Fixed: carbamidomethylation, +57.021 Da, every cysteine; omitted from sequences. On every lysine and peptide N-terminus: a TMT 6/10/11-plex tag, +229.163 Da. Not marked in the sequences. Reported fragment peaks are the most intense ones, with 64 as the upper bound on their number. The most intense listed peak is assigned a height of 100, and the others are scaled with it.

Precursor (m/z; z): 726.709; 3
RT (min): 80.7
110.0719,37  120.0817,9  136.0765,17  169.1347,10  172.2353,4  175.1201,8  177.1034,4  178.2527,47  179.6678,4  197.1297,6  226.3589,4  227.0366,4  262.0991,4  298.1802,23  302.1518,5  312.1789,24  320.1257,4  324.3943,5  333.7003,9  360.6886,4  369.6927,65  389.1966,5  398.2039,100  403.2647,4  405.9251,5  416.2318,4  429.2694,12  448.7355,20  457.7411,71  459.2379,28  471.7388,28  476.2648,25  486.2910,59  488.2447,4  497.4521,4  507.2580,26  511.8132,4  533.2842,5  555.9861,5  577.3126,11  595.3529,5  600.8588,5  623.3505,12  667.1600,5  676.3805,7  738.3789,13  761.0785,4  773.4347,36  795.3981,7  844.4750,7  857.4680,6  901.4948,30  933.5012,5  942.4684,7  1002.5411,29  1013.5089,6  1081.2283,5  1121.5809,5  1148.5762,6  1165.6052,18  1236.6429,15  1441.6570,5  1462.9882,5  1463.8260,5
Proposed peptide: AGAGHDGFAYTGAPVTPGFR, probability 99%
Modified residues: only the fixed ones
Molecular formula: C96[13C]4H145N26[15N]O28
Calculated mass: 2177.0857 Da
Share of listed intensity explained: 73%
Bond coverage: 15 of 19
From protein: methylaspartate ammonia-lyase (Dhaf_4400, B8FVK3)
Organism: Desulfitobacterium hafniense
Neutral mass: 2177.105 Da
Order not shown by the fragments: A1-A3, P17-F19
Peak annotations:
- imm. H, 110.0719
- imm. F, 120.0817
- imm. Y, 136.0765
- internal-PV-CO, 169.1347
- y1, 175.1201
- internal-PV, 197.1297
- internal-PVT, 298.1802
- internal-PGF, 302.1518
- b5++, 312.1789
- internal-DGF, 320.1257
- b6-H2O++, 360.6886
- b6++, 369.6927
- b7-H2O++, 389.1966
- b7++, 398.2039
- b3, 429.2694
- y4-NH3, 459.2379
- b8++, 471.7388
- y4, 476.2648
- b4, 486.2910
- b9++, 507.2580
- y5, 577.3126
- a5, 595.3529
- b5, 623.3505
- y6, 676.3805
- b6, 738.3789
- y7, 773.4347
- b7, 795.3981
- y8, 844.4750
- y9, 901.4948
- b8, 942.4684
- y10, 1002.5411
- b9, 1013.5089
- y11-NH3, 1148.5762
- y11, 1165.6052
- y12, 1236.6429

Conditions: Sample: Desulfitobacterium hafniense DCB-2. Sample conditions: strain: DCB-2; material: cells; extract: OFF-Gel peptide fraction; fraction: 10. Proteolysis: trypsin. Measured on Orbitrap Fusion Lumos (HCD).